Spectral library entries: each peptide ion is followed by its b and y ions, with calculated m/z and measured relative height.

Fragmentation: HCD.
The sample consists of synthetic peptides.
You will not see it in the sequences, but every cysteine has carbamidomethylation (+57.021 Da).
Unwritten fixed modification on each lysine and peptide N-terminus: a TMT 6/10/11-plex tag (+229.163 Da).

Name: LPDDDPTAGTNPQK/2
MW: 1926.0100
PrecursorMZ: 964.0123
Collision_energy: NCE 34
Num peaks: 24
343.254 999 b1
376.276 290 y1
440.307 20 b2
504.334 30 y2
555.334 230 b3
571.822 30 y9^2
601.387 769 y3
670.361 320 b4
715.430 150 y4
785.388 629 b5
792.889 60 y13^2
816.478 50 y5
873.499 150 y6
944.536 70 y7
983.488 20 b7
1045.584 20 y8
1054.525 30 b8
1111.547 10 b9
1142.637 330 y9
1212.595 10 b10
1257.664 70 y10
1326.637 40 b11
1372.691 20 y11
1584.770 40 y13

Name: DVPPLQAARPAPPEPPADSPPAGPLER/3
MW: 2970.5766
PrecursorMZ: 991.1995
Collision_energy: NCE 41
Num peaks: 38
175.119 190 y1
304.162 20 y2
345.197 999 b1
418.735 10 y8^2
444.266 400 b2
514.298 50 y4
541.318 90 b3
571.320 60 y5
589.348 40 b9^2
638.371 10 b4
642.357 20 y6
652.336 60 y13^2
673.393 50 b11^2
721.919 10 b12^2
739.410 90 y7
751.455 100 b5
813.910 30 y16^2
834.967 130 b14^2
836.462 250 y8
879.514 60 b6
883.494 30 b15^2
923.495 809 y9
950.551 30 b7
1011.524 20 y20^2
1021.588 30 b8
1025.052 50 b18^2
1038.521 40 y10
1047.042 20 y21^2
1068.568 10 b19^2
1109.559 30 y11
1206.611 60 y12
1216.140 30 y24^2
1264.666 70 y25^2
1303.664 230 y13
1314.201 30 y26^2
1529.759 20 y15
1626.812 40 y16
1794.902 40 y18

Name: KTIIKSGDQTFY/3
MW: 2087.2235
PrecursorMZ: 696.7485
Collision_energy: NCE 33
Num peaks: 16
182.081 832 y1
294.218 277 b1^2
329.150 999 y2
344.742 388 b2^2
401.284 777 b3^2
457.826 333 b4^2
679.971 111 b6^2
708.481 111 b7^2
765.995 943 b8^2
801.560 55 b3
830.024 666 b9^2
880.548 832 b10^2
914.644 55 b4
954.082 166 b11^2
1174.594 111 y8
1287.678 55 y9

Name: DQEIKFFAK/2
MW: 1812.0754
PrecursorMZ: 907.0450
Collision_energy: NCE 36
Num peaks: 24
345.197 460 b1
376.276 500 y1
447.313 350 y2
473.256 180 b2
536.824 100 b5^2
549.857 130 y5^2
594.381 370 y3
602.298 559 b3
606.399 270 y6^2
610.358 110 b6^2
670.921 90 y7^2
683.892 180 b7^2
715.382 310 b4
719.411 130 b8^2
734.950 999 y8^2
741.450 480 y4
1072.640 509 b5
1098.708 360 y5
1211.792 180 y6
1219.709 320 b6
1340.834 110 y7
1366.777 260 b7
1437.814 190 b8
1468.893 140 y8

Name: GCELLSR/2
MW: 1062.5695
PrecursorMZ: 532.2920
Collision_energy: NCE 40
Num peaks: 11
175.119 509 y1
262.151 90 y2
287.192 70 b1
375.235 60 y3
447.222 240 b2
488.319 220 y4
576.265 999 b3
617.362 50 y5
689.349 659 b4
777.392 50 y6
802.433 180 b5

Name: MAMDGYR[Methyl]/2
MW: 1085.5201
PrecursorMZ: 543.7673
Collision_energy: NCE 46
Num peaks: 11
189.135 999 y1
352.198 40 y2
361.211 370 b1
409.219 859 y3
432.248 420 b2
524.246 30 y4
563.288 100 b3
655.287 20 y5
678.315 250 b4
726.324 40 y6
735.337 100 b5

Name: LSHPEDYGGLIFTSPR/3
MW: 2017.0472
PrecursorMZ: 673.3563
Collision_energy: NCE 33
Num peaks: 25
175.119 230 y1
272.172 60 y2
284.176 100 b3^2
343.254 150 b1
359.204 100 y3
397.224 350 b5^2
430.286 350 b2
454.737 779 b6^2
460.251 160 y4
536.269 120 b7^2
564.780 220 b8^2
567.345 999 b3
593.291 649 b9^2
607.320 500 y5
649.833 240 b10^2
706.375 80 b11^2
720.404 340 y6
726.362 150 y13^2
833.488 80 y7
890.509 230 y8
908.468 80 b6
947.531 410 y9
1110.594 240 y10
1225.621 300 y11
1354.664 110 y12

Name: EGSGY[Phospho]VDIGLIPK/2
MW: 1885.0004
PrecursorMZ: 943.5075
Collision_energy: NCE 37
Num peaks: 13
359.213 120 b1
376.276 310 y1
416.234 50 b2
473.328 999 y2
560.288 40 b4
586.413 130 y3
756.518 60 y5
803.317 100 b5
1017.413 250 b7
1130.497 60 b8
1187.518 130 b9
1300.602 120 b10
1413.686 60 b11